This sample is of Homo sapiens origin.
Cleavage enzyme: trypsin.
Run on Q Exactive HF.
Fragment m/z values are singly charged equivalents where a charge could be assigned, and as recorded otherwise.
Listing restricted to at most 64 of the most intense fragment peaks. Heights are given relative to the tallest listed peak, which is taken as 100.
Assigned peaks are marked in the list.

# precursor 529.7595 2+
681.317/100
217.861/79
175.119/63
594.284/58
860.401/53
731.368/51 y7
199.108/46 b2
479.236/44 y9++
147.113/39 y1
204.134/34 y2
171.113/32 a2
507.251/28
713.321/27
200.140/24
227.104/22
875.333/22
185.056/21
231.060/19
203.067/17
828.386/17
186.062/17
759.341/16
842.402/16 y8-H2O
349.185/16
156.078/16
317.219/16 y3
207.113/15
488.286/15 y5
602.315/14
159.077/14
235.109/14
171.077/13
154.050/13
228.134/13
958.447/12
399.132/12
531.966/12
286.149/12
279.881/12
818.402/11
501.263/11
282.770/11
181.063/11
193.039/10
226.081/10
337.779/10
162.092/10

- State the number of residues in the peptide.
  It contains 10 residues.

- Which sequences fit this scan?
  TPEENGNLGK (0.99)

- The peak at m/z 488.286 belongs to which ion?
  m/z 488.286 is y5: the last 5 residues (GNLGK), charge 1+.